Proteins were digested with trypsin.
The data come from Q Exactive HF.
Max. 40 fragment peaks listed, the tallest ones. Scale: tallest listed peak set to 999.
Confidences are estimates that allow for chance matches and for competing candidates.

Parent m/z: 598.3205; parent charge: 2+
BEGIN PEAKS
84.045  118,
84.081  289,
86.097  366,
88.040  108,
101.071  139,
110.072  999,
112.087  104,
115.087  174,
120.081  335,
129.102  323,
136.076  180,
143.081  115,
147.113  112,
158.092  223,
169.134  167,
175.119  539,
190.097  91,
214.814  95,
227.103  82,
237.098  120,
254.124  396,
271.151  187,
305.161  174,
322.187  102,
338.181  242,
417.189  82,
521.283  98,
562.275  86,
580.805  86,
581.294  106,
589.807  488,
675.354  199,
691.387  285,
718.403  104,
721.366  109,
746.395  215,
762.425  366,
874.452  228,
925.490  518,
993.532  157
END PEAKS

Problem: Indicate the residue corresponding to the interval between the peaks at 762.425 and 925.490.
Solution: Difference 163.065, in line with tyrosine (Y) (residue mass 163.063).

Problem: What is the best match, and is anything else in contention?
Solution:
* NRYAGLAQFR - near certain, 99%

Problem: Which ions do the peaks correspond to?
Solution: [(175.119, "y1"), (322.187, "y2"), (521.283, "y4"), (691.387, "y6"), (762.425, "y7"), (925.490, "y8"), (271.151, "b2"), (562.275, "b5"), (675.354, "b6"), (338.181, "b6++"), (746.395, "b7"), (874.452, "b8"), (158.092, "y1-NH3"), (305.161, "y2-NH3"), (254.124, "b2-NH3"), (417.189, "b3-NH3"), (718.403, "a7"), (589.807, "precursor-NH3++"), (84.045, "Q-NH3 immonium"), (86.097, "L/I immonium"), (101.071, "Q immonium"), (112.087, "R-NH3 immonium"), (120.081, "F immonium"), (136.076, "Y immonium")]